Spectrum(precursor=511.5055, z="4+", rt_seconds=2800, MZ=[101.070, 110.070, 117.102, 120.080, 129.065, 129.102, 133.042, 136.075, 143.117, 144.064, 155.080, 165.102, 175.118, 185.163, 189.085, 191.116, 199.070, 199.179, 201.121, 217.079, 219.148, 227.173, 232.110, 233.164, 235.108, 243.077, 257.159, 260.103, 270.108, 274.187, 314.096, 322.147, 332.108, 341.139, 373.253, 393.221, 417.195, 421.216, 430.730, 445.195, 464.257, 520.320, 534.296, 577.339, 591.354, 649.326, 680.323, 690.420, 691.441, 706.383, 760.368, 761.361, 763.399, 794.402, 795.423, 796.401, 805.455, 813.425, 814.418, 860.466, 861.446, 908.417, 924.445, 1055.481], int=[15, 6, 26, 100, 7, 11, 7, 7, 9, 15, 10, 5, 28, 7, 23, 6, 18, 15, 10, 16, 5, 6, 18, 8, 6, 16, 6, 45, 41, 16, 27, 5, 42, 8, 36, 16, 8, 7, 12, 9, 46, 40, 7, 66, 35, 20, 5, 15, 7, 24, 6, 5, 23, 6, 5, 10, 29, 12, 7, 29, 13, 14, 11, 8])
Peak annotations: [(175.118, "y1+ +R"), (274.187, "y2+ +V"), (373.253, "y3+ +V"), (520.320, "y4+ +F"), (591.354, "y5+ +A"), (706.383, "y6+ +D"), (763.399, "y7+ +G"), (860.466, "y8+ +P"), (430.730, "y8++"), (260.103, "b2+ +VC[+57.0215]"), (680.323, "b6+"), (908.417, "b8+ +LD"), (1055.481, "b9+ +F"), (257.159, "y2-NH3+"), (232.110, "a2+"), (270.108, "internal PGD"), (322.147, "internal PSH"), (421.216, "internal PSHV"), (534.296, "internal PSHVL"), (649.326, "internal PSHVLD"), (101.070, "imm Q"), (110.070, "imm H"), (120.080, "imm F"), (133.042, "imm C(cam)")]
Best match: VC[+57.0215]PSHVLDFQPGDAFVVR
Confidence: 0.90
Molecular formula: C92H139N25O26S; Calculated monoisotopic mass: 2042.0044 Da; Error: -5.6 ppm; Share of listed intensity explained: 49%; Bonds covered: 12 of 17; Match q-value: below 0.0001; Precursor neutral mass: 2041.993 Da; Stretches of unproven order: V1-C2, P3-V6, L7-D8
Apparently also in the isolation window: DTDILAAFR [z=2] - b2+ 217.079, b3+ 332.108, y3+ 393.221, y4+ 464.257, y5+ 577.339, y6+ 690.420, y7+ 805.455

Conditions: Species of origin: Arabidopsis thaliana. The study asks how heat stress changes the nuclear proteome of Arabidopsis seedlings. Nuclei were isolated from 15-day-old Col-0 seedlings at 22 °C, after 37 °C for 4 h or 24 h, and after 24 h recovery at 22 °C, with three biological replicates each, and analysed by label-free quantification. Percoll-gradient nuclei isolation from seedlings; nuclear proteins stacked in SDS-PAGE gel, in-gel trypsin digestion; nanoAcquity nanoLC coupled to Q Exactive Plus, data-dependent acquisition, label-free XIC quantification (Proline). The sample: strain: Col-0; material: seedling nuclei; time: 15-day-old seedlings; medium: MS medium with 1% sucrose; extract: nuclear protein extract. The proteins had been digested by trypsin. Run on Q Exactive Plus.